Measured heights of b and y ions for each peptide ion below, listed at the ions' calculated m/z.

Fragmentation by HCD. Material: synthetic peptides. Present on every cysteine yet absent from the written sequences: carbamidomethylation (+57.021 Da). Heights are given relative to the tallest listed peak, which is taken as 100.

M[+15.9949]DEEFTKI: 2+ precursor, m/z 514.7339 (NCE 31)
- (132.102,40) <y1>
- (260.197,100) <y2>
- (263.070,80) <b2>
- (361.245,61) <y3>
- (392.112,46) <b3>
- (508.313,49) <y4>
- (521.155,46) <b4>
- (637.356,49) <y5>
- (668.223,14) <b5>
- (766.398,41) <y6>
- (769.271,10) <b6>
- (881.425,50) <y7>

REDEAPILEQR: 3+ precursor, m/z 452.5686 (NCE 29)
- (175.119,6) <y1>
- (273.156,2) <y4++>
- (286.151,5) <b2>
- (301.132,3) <b5++>
- (303.178,20) <y2>
- (349.659,3) <b6++>
- (378.224,19) <y6++>
- (401.178,11) <b3>
- (432.220,24) <y3>
- (530.221,50) <b4>
- (545.304,79) <y4>
- (601.258,100) <b5>
- (658.388,25) <y5>
- (698.310,1) <b6>
- (755.441,24) <y6>
- (811.394,15) <b7>
- (924.479,1) <b8>

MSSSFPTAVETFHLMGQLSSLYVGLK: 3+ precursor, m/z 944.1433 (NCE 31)
- (147.113,27) <y1>
- (219.080,60) <b2>
- (260.197,14) <y2>
- (306.112,5) <b3>
- (317.218,70) <y3>
- (393.144,11) <b4>
- (416.287,49) <y4>
- (579.350,39) <y5>
- (692.434,10) <y6>
- (773.427,13) <y14++>
- (779.466,21) <y7>
- (866.498,30) <y8>
- (897.485,7) <y16++>
- (962.006,8) <y17++>
- (979.582,23) <y9>
- (1011.540,8) <y18++>
- (1047.059,16) <y19++>
- (1097.583,15) <y20++>
- (1107.641,4) <y10>
- (1146.109,100) <y21++>
- (1164.662,52) <y11>
- (1219.643,8) <y22++>
- (1263.159,6) <y23++>
- (1295.703,48) <y12>
- (1306.675,6) <y24++>
- (1350.191,5) <y25++>
- (1408.787,25) <y13>
- (1545.846,21) <y14>
- (1692.914,10) <y15>
- (1793.962,8) <y16>
- (1923.004,6) <y17>

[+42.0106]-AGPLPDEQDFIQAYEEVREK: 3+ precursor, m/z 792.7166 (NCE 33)
- (147.113,3) <y1>
- (171.076,5) <b2>
- (268.129,100) <b3>
- (381.213,4) <b4>
- (395.209,3) <y6++>
- (432.257,14) <y3>
- (476.740,5) <y7++>
- (512.259,5) <y8++>
- (531.325,17) <y4>
- (660.367,14) <y5>
- (706.364,3) <y11++>
- (789.410,26) <y6>
- (827.907,4) <y13++>
- (892.429,15) <y14++>
- (949.942,13) <y15++>
- (952.473,36) <y7>
- (998.468,92) <y16++>
- (1023.511,47) <y8>
- (1055.010,6) <y17++>
- (1151.569,47) <y9>
- (1264.653,22) <y10>
- (1411.722,14) <y11>
- (1526.749,10) <y12>
- (1654.807,3) <y13>

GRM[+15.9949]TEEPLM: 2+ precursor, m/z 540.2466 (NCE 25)
- (150.058,37) <y1>
- (263.142,6) <y2>
- (360.195,38) <y3>
- (360.653,6) <b6++>
- (409.179,100) <b7++>
- (462.213,3) <b4>
- (465.721,36) <b8++>
- (489.238,3) <y4>
- (591.255,13) <b5>
- (720.298,84) <b6>
- (817.351,5) <b7>
- (930.435,55) <b8>

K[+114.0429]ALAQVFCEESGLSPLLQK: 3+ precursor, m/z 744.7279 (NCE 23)
- (147.113,32) <y1>
- (275.171,23) <y2>
- (299.700,4) <y5++>
- (313.685,2) <b5++>
- (314.182,5) <b2>
- (363.219,7) <b6++>
- (388.255,20) <y3>
- (427.266,12) <b3>
- (428.269,4) <y8++>
- (436.753,10) <b7++>
- (471.785,5) <y9++>
- (498.303,10) <b4>
- (516.768,12) <b8++>
- (581.290,22) <b9++>
- (598.392,86) <y5>
- (626.362,27) <b5>
- (645.811,37) <b10++>
- (680.842,31) <y12++>
- (685.424,100) <y6>
- (689.327,30) <b11++>
- (717.838,22) <b12++>
- (725.430,74) <b6>
- (754.377,23) <y13++>
- (774.380,34) <b13++>
- (798.508,34) <y7>
- (803.911,7) <y14++>
- (817.896,27) <b14++>
- (855.530,76) <y8>
- (867.940,5) <y15++>
- (872.499,66) <b7>
- (903.459,4) <y16++>
- (922.964,7) <b16++>
- (942.562,84) <y9>
- (979.506,11) <b17++>
- (1032.530,15) <b8>
- (1043.536,16) <b18++>
- (1071.604,33) <y10>
- (1161.572,10) <b9>
- (1200.647,22) <y11>
- (1290.615,6) <b10>
- (1360.678,14) <y12>
- (1507.746,3) <y13>

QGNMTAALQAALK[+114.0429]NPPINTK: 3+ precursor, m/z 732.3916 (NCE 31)
- (147.113,10) <y1>
- (186.087,8) <b2>
- (248.160,8) <y2>
- (300.130,6) <b3>
- (335.200,3) <y6++>
- (362.203,12) <y3>
- (475.287,3) <y4>
- (513.291,6) <y8++>
- (569.833,5) <y9++>
- (572.340,10) <y5>
- (640.870,3) <y11++>
- (669.393,100) <y6>
- (674.293,6) <b7>
- (704.899,4) <y12++>
- (761.441,5) <y13++>
- (783.436,42) <y7>
- (787.377,3) <b8>
- (796.960,5) <y14++>
- (832.478,7) <y15++>
- (883.002,5) <y16++>
- (915.435,3) <b9>
- (1025.574,19) <y8>
- (1057.510,4) <b11>
- (1138.658,10) <y9>
- (1209.695,10) <y10>
- (1280.732,6) <y11>

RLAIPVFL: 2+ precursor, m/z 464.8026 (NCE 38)
- (132.102,21) <y1>
- (279.170,29) <y2>
- (341.230,10) <b3>
- (454.314,100) <b4>
- (551.366,10) <b5>
- (650.435,66) <b6>
- (797.503,9) <b7>

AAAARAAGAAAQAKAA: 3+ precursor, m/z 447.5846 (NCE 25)
- (143.081,26) <b2>
- (161.092,5) <y2>
- (214.119,4) <b3>
- (285.156,2) <b4>
- (315.682,2) <y7++>
- (320.680,3) <b8++>
- (351.201,1) <y8++>
- (356.198,2) <b9++>
- (528.799,3) <y12++>
- (564.318,15) <y13++>
- (590.831,17) <b14++>
- (599.836,100) <y14++>
- (626.349,6) <b15++>
- (630.357,7) <y7>
- (635.355,25) <y15++>
- (640.353,12) <b8>
- (711.390,8) <b9>

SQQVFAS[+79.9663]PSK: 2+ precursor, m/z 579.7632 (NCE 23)
- (147.113,5) <y1>
- (216.098,100) <b2>
- (331.198,14) <y3>
- (344.156,50) <b3>
- (443.225,40) <b4>
- (472.218,18) <y8++>
- (498.196,20) <y4>
- (536.247,7) <y9++>
- (569.233,24) <y5>
- (590.293,9) <b5>
- (661.330,10) <b6>
- (716.302,84) <y6>
- (815.370,71) <y7>
- (943.428,49) <y8>

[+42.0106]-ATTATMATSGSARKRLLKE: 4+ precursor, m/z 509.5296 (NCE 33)
- (148.060,5) <y1>
- (215.103,5) <b2>
- (276.155,3) <y2>
- (316.150,2) <b3>
- (415.586,3) <y11+++>
- (449.269,8) <y12+++>
- (472.948,3) <y13+++>
- (516.628,3) <y14+++>
- (550.310,5) <y15+++>
- (550.849,2) <y9++>
- (573.989,1) <y16+++>
- (579.359,19) <y10++>
- (587.321,1) <b17+++>
- (622.875,54) <y11++>
- (630.019,2) <b18+++>
- (673.399,78) <y12++>
- (708.918,100) <y13++>
- (774.438,47) <y14++>
- (824.962,30) <y15++>
- (860.480,16) <y16++>
- (911.004,1) <y17++>

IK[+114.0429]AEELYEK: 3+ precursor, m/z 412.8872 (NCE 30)
- (147.113,83) <y1>
- (220.113,8) <y3++>
- (276.155,38) <y2>
- (356.229,13) <b2>
- (427.266,12) <b3>
- (439.219,100) <y3>
- (552.303,38) <y4>
- (556.309,16) <b4>
- (681.345,25) <y5>
- (685.352,31) <b5>
- (810.388,10) <y6>
- (881.425,19) <y7>

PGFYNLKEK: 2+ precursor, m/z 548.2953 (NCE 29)
- (147.113,29) <y1>
- (155.081,50) <b2>
- (276.155,18) <y2>
- (302.150,35) <b3>
- (404.250,14) <y3>
- (465.213,7) <b4>
- (471.258,15) <y7++>
- (475.243,8) <b8++>
- (499.769,21) <y8++>
- (517.334,9) <y4>
- (579.256,6) <b5>
- (631.377,21) <y5>
- (692.340,16) <b6>
- (794.441,45) <y6>
- (820.435,15) <b7>
- (941.509,42) <y7>
- (949.478,10) <b8>
- (998.531,100) <y8>